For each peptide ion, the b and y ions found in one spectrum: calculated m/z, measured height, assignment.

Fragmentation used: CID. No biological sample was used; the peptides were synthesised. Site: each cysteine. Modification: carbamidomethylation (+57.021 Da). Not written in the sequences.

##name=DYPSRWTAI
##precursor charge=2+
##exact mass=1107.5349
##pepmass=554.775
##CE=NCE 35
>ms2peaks
203.139 <4> y(2)
279.098 <7> b(2)
304.187 <2> y(3)
310.145 <2> b(5)^2
367.203 <3> y(6)^2
403.185 <2> b(6)^2
415.730 <100> y(7)^2
463.182 <2> b(4)
489.227 <48> b(8)^2
490.266 <7> y(4)
497.261 <3> y(8)^2
619.283 <4> b(5)
646.367 <1> y(5)
733.399 <3> y(6)
805.363 <2> b(6)
830.452 <18> y(7)
906.410 <9> b(7)
977.448 <8> b(8)
993.515 <1> y(8)
$$$$

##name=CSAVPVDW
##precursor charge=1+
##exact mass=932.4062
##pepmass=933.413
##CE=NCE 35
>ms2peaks
319.107 <4> b(3)
320.124 <9> y(2)
418.175 <10> b(4)
419.193 <1> y(3)
515.228 <4> b(5)
516.245 <100> y(4)
614.297 <8> b(6)
615.314 <6> y(5)
686.351 <1> y(6)
729.324 <13> b(7)
773.383 <1> y(7)
$$$$

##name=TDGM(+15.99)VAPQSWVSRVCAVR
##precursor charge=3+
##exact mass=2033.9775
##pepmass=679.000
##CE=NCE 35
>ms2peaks
217.082 <2> b(2)
253.131 <1> y(4)^2
274.103 <3> b(3)
274.187 <3> y(2)
345.224 <1> y(3)
380.716 <1> y(6)^2
421.139 <6> b(4)
424.232 <3> y(7)^2
473.766 <3> y(8)^2
505.255 <3> y(4)
520.207 <11> b(5)
566.806 <4> y(9)^2
591.244 <9> b(6)
604.324 <3> y(5)
610.322 <4> y(10)^2
674.351 <1> y(11)^2
688.297 <1> b(7)
722.878 <100> y(12)^2
758.396 <98> y(13)^2
760.425 <5> y(6)
807.930 <52> y(14)^2
816.356 <4> b(8)
845.887 <1> b(15)^2
847.457 <2> y(7)
881.406 <8> b(16)^2
881.448 <8> y(15)^2
903.388 <2> b(9)
909.959 <31> y(16)^2
930.940 <2> b(17)^2
946.525 <2> y(8)
967.472 <3> y(17)^2
1089.467 <1> b(10)
1132.604 <1> y(9)
1188.535 <1> b(11)
1219.636 <1> y(10)
1530.737 <1> b(14)
$$$$

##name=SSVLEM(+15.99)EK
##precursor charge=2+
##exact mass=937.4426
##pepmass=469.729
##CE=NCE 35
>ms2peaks
147.113 <5> y(1)
175.071 <12> b(2)
274.140 <18> b(3)
276.155 <3> y(2)
333.162 <1> y(5)^2
382.697 <43> y(6)^2
387.224 <19> b(4)
423.191 <12> y(3)
426.213 <4> y(7)^2
516.266 <5> b(5)
552.233 <53> y(4)
663.302 <2> b(6)
665.317 <100> y(5)
764.386 <55> y(6)
792.344 <4> b(7)
851.418 <1> y(7)
$$$$

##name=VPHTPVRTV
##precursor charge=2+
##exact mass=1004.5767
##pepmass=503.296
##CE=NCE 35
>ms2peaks
197.128 <1> b(2)
218.121 <1> b(4)^2
219.134 <1> y(2)
237.655 <1> y(4)^2
286.182 <1> y(5)^2
316.182 <1> b(6)^2
334.187 <3> b(3)
336.706 <1> y(6)^2
375.235 <1> y(3)
394.232 <2> b(7)^2
405.235 <100> y(7)^2
435.235 <9> b(4)
444.756 <21> b(8)^2
453.761 <19> y(8)^2
571.356 <18> y(5)
631.356 <1> b(6)
672.404 <7> y(6)
787.457 <1> b(7)
809.463 <3> y(7)
888.505 <1> b(8)
$$$$

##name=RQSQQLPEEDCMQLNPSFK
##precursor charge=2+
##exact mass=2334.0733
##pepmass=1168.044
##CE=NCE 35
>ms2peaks
372.199 <1> b(3)
381.213 <3> y(3)
478.266 <58> y(4)
500.258 <7> b(4)
592.309 <18> y(5)
606.286 <1> b(10)^2
620.278 <1> y(10)^2
628.316 <22> b(5)
686.302 <2> b(11)^2
705.393 <12> y(6)
741.400 <84> b(6)
749.321 <1> y(12)^2
751.822 <1> b(12)^2
797.847 <3> y(13)^2
815.851 <5> b(13)^2
833.452 <7> y(7)
838.453 <4> b(7)
854.389 <2> y(14)^2
872.393 <7> b(14)^2
918.419 <1> y(15)^2
929.415 <7> b(15)^2
964.492 <7> y(8)
967.496 <29> b(8)
977.941 <3> b(16)^2
982.448 <1> y(16)^2
1021.457 <6> b(17)^2
1094.991 <9> b(18)^2
1096.538 <32> b(9)
1124.523 <73> y(9)
1211.565 <100> b(10)
1239.550 <18> y(10)
1368.592 <15> y(11)
1371.596 <8> b(11)
1497.635 <2> y(12)
1502.636 <17> b(12)
1594.688 <58> y(13)
1630.695 <23> b(13)
1707.772 <8> y(14)
1743.779 <43> b(14)
1835.830 <1> y(15)
1857.822 <94> b(15)
1954.875 <1> b(16)
1963.889 <1> y(16)
$$$$

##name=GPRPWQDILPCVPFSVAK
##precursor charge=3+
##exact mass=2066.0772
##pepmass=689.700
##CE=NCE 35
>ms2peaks
204.621 <1> b(4)^2
218.150 <1> y(2)
276.163 <1> y(5)^2
311.183 <1> b(3)
317.218 <1> y(3)
324.689 <1> y(6)^2
361.690 <1> b(6)^2
374.224 <1> y(7)^2
404.250 <1> y(4)
408.235 <1> b(4)
419.204 <2> b(7)^2
454.239 <1> y(8)^2
475.746 <19> b(8)^2
502.765 <51> y(9)^2
532.288 <100> b(9)^2
551.319 <1> y(5)
559.307 <15> y(10)^2
580.814 <3> b(10)^2
594.315 <1> b(5)
615.849 <1> y(11)^2
648.372 <6> y(6)
660.830 <3> b(11)^2
673.363 <2> y(12)^2
710.364 <7> b(12)^2
722.373 <2> b(6)
737.392 <1> y(13)^2
747.440 <2> y(7)
758.890 <1> b(13)^2
830.432 <1> y(14)^2
832.424 <1> b(14)^2
837.400 <2> b(7)
878.958 <1> y(15)^2
907.471 <2> y(8)
925.475 <5> b(16)^2
950.484 <10> b(8)
957.009 <1> y(16)^2
960.993 <2> b(17)^2
1004.523 <53> y(9)
1005.535 <30> y(17)^2
1063.568 <26> b(9)
1117.607 <3> y(10)
1160.621 <1> b(10)
1230.692 <1> y(11)
1345.718 <1> y(12)
1419.720 <1> b(12)
$$$$